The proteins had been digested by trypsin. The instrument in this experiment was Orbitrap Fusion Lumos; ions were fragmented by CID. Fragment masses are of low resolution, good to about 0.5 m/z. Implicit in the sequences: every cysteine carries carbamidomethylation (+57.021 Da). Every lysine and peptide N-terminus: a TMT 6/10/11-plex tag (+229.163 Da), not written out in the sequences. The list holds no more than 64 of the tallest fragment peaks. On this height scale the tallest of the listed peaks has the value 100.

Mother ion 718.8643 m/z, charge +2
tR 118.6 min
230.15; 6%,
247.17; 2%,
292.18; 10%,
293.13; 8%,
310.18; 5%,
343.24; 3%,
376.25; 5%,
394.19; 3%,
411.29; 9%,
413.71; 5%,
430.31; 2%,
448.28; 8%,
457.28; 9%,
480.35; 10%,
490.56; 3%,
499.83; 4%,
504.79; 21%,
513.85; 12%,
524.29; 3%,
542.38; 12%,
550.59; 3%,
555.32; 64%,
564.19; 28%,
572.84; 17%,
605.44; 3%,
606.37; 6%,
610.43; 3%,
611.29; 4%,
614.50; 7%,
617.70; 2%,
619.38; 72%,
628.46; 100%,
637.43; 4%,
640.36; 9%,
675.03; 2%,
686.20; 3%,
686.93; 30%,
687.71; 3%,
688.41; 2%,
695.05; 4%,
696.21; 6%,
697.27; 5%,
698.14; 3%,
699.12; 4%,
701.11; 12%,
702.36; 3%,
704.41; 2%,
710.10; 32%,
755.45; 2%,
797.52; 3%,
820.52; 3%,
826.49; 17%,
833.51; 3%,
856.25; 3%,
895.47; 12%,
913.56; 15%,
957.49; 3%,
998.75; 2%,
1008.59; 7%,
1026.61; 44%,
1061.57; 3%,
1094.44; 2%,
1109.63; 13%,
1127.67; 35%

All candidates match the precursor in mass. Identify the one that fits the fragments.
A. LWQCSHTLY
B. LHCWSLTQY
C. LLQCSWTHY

The answer is LHCWSLTQY, option B. Series b and y, matched ions: 4 for A, 19 for B and 4 for C.

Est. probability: 0.99
Peak assignments:
* 310.18 = y2 +QY
* 411.29 = y3 +T
* 524.29 = y4 +L
* 611.29 = y5 +S
* 797.52 = y6 +W
* 957.49 = y7 +C
* 1094.44 = y8 +H
* 343.24 = b1 +L
* 480.35 = b2 +H
* 640.36 = b3 +C
* 826.49 = b4 +W
* 913.56 = b5 +S
* 457.28 = b5++
* 1026.61 = b6 +L
* 513.85 = b6++
* 1127.67 = b7 +T
* 628.46 = b8++ +Q
* 292.18 = y2-H2O
* 394.19 = y3-NH3
* 895.47 = b5-H2O
* 1008.59 = b6-H2O
* 504.79 = b6-H2O++
* 1109.63 = b7-H2O
* 710.10 = prec-H2O++